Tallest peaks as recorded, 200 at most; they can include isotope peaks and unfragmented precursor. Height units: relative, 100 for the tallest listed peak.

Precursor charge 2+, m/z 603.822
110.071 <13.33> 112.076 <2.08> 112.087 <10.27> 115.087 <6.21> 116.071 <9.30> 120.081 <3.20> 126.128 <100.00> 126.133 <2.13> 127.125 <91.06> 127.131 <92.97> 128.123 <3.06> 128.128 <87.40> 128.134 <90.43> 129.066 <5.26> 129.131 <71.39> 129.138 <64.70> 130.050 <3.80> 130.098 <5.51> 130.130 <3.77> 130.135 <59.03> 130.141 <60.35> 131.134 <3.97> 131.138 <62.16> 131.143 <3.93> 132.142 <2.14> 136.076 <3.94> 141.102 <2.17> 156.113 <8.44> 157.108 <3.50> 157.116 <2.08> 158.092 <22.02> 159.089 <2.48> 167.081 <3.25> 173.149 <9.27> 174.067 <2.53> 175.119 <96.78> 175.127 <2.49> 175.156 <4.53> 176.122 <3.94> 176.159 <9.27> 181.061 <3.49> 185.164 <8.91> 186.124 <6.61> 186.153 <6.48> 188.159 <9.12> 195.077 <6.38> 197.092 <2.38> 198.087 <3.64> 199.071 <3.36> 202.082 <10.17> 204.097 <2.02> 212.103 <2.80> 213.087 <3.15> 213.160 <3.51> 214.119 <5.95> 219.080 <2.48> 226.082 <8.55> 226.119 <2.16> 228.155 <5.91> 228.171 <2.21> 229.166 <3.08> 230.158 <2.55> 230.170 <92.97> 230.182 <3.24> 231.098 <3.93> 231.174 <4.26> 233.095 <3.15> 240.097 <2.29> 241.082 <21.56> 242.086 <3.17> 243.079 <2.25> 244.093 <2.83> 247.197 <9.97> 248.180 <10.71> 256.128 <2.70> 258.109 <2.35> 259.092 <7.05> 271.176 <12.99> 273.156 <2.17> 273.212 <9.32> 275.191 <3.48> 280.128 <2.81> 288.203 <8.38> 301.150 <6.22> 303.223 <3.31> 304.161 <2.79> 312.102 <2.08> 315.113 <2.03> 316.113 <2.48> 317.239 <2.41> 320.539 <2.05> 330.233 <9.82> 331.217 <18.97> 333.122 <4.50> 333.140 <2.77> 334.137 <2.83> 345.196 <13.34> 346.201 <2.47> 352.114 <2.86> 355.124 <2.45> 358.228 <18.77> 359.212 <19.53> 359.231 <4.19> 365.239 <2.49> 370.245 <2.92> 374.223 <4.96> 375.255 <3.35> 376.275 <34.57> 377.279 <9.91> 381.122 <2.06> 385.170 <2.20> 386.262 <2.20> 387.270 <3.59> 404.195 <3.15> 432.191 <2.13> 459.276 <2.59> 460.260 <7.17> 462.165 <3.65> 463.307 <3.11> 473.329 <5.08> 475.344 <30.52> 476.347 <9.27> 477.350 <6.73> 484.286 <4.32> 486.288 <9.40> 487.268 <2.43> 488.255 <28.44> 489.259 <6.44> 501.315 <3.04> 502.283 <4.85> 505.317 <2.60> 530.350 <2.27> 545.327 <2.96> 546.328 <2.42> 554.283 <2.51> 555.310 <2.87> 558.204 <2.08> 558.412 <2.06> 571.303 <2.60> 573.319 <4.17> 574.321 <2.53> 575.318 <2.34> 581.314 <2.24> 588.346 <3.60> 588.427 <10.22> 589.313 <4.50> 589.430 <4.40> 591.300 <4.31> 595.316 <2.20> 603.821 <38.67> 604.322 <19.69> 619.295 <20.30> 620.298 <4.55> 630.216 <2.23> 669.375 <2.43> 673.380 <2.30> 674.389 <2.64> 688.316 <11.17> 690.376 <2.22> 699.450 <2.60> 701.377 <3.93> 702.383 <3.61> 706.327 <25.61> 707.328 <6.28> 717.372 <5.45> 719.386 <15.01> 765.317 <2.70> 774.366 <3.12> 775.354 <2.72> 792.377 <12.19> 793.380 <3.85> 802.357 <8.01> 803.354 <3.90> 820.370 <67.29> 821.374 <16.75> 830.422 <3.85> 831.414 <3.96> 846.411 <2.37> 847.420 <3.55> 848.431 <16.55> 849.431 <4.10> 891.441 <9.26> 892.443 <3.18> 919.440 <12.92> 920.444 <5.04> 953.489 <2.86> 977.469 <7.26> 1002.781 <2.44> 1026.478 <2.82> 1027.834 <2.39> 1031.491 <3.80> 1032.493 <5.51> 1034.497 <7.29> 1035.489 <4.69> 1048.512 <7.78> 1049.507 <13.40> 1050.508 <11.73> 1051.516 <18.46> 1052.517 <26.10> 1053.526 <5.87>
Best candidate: [TMT6plex]-EEMSNVLR
How sure: 0.99
Other possibilities: none
Modified residues: a TMT 6/10/11-plex tag on the N-terminus; Molecular formula: C47[13C]4H88N13[15N]O17S; Calculated mass: 1205.6277 Da; Matched intensity: 67%; Backbone bonds with an ion: 7 of 7; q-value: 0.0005; Precursor neutral mass: 1205.629 Da; Residues whose order the peaks leave open: none
Annotated peaks:
mz,ion
175.119,y1
288.203,y2
387.270,y3
501.315,y4
588.346,y5
719.386,y6
848.431,y7
359.212,b1
488.255,b2
619.295,b3
706.327,b4
820.370,b5
919.440,b6
157.108,y1-H2O
158.092,y1-NH3
271.176,y2-NH3
370.245,y3-NH3
484.286,y4-NH3
701.377,y6-H2O
830.422,y7-H2O
688.316,b4-H2O
802.357,b5-H2O
331.217,a1
460.260,a2
591.300,a3
792.377,a5
891.441,a6
603.821,precursor++
301.150,int(SNV)
315.113,int(MSN-H2O)
333.122,int(MSN)
432.191,int(MSNV)
462.165,int(EMSN)
112.087,immonium R-NH3
230.170,whole tag
126.128,reporter
126.133,reporter
127.125,reporter
127.131,reporter
128.123,reporter
128.128,reporter
128.134,reporter
129.131,reporter
129.138,reporter
130.130,reporter
130.135,reporter
130.141,reporter
131.134,reporter
131.138,reporter
131.143,reporter
132.142,reporter iso1
176.122,y1 iso1
231.174,whole tag iso1
489.259,b2 iso1
604.322,precursor++ iso1
620.298,b3 iso1
702.383,y6-H2O iso1
707.328,b4 iso1
793.380,a5 iso1
803.354,b5-H2O iso1
821.374,b5 iso1
849.431,y7 iso1
892.443,a6 iso1
920.444,b6 iso1

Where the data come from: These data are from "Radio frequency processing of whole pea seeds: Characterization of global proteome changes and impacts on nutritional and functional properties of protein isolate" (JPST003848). The biological source of the sample is Lathyrus oleraceus subsp. oleraceus. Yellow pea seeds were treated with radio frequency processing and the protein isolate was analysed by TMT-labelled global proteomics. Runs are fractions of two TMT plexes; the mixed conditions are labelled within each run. Sample details: material: seed protein isolate. Protein cleavage by trypsin. How were the spectra acquired? On Q Exactive, using HCD.